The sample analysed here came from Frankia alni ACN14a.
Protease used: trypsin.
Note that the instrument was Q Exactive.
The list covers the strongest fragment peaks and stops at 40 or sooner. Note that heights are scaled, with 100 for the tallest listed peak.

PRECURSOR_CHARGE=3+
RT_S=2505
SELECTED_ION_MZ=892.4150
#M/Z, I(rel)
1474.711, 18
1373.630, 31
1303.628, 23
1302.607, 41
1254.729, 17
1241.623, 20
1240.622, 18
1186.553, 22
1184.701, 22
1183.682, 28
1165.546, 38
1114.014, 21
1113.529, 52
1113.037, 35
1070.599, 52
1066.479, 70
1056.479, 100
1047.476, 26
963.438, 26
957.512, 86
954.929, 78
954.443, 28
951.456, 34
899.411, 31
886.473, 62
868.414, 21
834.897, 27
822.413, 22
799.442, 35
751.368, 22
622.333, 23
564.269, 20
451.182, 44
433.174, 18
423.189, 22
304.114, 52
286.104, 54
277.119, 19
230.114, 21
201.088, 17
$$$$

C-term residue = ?
The residue is arginine (R).

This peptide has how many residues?
Length: 24 residues.

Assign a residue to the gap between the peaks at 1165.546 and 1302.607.
It works out to 137.061, which fits histidine (H) (residue mass 137.059).

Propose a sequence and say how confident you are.
SSEFLWQEGHTAHVDEAEAAAYAR (90%)

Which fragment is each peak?
622.333  y6
751.368  y7
822.413  y8
951.456  y9
1066.479  y10
1165.546  y11
1302.607  y12
1474.711  y14
834.897  y16++
899.411  y17++
963.438  y18++
1056.479  y19++
1113.037  y20++
1186.553  y21++
304.114  b3
451.182  b4
564.269  b5
1373.630  b12
954.443  y18-H2O++
954.929  y18-NH3++
1047.476  y19-H2O++
286.104  b3-H2O
433.174  b4-H2O
423.189  a4
201.088  internal EA
277.119  internal EF
1113.529  y20++ iso1

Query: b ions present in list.
b3, b4, b5 and b12.

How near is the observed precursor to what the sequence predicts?
m/z (calc) = 892.4089; error = +6.9 ppm.

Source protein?
Proline--tRNA ligase (proS, Q0RBM4), residues 150 to 173.

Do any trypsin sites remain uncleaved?
Zero.